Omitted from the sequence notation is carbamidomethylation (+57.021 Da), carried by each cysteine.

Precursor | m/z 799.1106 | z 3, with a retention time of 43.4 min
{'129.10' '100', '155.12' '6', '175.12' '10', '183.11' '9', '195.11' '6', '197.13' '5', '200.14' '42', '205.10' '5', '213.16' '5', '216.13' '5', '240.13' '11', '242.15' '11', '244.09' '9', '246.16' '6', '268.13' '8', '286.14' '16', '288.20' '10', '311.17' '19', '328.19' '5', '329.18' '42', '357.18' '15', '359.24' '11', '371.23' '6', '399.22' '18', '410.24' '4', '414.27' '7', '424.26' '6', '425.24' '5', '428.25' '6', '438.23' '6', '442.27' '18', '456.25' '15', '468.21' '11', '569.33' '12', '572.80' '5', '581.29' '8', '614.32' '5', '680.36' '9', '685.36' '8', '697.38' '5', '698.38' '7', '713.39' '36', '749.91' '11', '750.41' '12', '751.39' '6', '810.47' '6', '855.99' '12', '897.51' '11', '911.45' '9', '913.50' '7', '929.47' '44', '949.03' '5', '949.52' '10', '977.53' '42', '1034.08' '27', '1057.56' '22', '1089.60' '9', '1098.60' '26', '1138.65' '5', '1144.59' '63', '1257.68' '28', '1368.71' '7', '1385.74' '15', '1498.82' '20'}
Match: AKEIGADLVLQISKESPQEIAR (99%)
Chemical formula: C104H179N29O35
Share of listed intensity explained: 73%
Organism: Homo sapiens
Residues whose order the peaks leave open: A1-K2, L8-V9, E15-S16, P17-E19
Fragment matches: 175.12 is y1 | 183.11 is b2-NH3 | 200.14 is b2 | 213.16 is int. LV | 216.13 is int. SK | 242.15 is int. LQ | 244.09 is int. GAD | 246.16 is y2 | 311.17 is b3-H2O | 328.19 is int. DLV | 329.18 is b3 | 357.18 is int. IGAD | 359.24 is y3 | 371.23 is int. KEI | 399.22 is int. ADLV | 414.27 is a4 | 424.26 is b4-H2O | 425.24 is b4-NH3 | 428.25 is int. KEIG | 442.27 is b4 | 572.80 is y10++ | 685.36 is b7 | 713.39 is y6 | 749.91 is y13++ | 750.41 is y13++ isotope | 855.99 is y15++ | 897.51 is b9 | 911.45 is y8-H2O | 913.50 is y16++ | 929.47 is y8 | 949.03 is y17++ | 949.52 is y17++ isotope | 977.53 is y18++ | 1034.08 is y19++ | 1057.56 is y9 | 1089.60 is y20-H2O++ | 1098.60 is y20++ | 1138.65 is b11 | 1144.59 is y10 | 1257.68 is y11 | 1368.71 is y12-NH3 | 1385.74 is y12 | 1498.82 is y13

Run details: Taxon: Homo sapiens. Proteolysis was carried out with trypsin. Fragmented using HCD.